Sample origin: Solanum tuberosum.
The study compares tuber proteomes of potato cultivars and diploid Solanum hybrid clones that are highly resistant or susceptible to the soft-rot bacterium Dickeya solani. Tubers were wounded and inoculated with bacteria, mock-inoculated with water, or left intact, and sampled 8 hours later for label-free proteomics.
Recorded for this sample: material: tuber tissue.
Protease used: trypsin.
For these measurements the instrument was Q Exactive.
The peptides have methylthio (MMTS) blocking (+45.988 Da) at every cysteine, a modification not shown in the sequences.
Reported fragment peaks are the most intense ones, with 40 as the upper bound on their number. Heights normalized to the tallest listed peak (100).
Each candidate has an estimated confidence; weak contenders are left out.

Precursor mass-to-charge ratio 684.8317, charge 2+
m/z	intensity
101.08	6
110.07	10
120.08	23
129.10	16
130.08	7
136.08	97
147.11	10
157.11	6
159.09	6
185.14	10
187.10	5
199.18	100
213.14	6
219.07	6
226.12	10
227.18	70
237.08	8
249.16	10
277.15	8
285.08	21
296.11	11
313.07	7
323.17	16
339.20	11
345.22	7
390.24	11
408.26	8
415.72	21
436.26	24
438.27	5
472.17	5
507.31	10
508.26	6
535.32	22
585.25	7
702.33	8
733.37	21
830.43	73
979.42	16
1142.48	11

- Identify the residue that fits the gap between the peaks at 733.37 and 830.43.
  Delta = 97.06; match: proline (P) (residue mass 97.05).

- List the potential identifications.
  LLYCPPQLVCK (secure, 99%)

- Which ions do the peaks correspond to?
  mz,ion
147.11,y1
508.26,y4
733.37,y6
830.43,y7
415.72,y7²⁺
979.42,y8
1142.48,y9
227.18,b2
390.24,b3
199.18,a2
226.12,int PQ
323.17,int PPQ
339.20,int PQL
436.26,int PPQL
438.27,int PQLV
472.17,int CPPQ
535.32,int PPQLV
136.08,Y immonium

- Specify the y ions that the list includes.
  y1, y4, y6, y7, y8 and y9.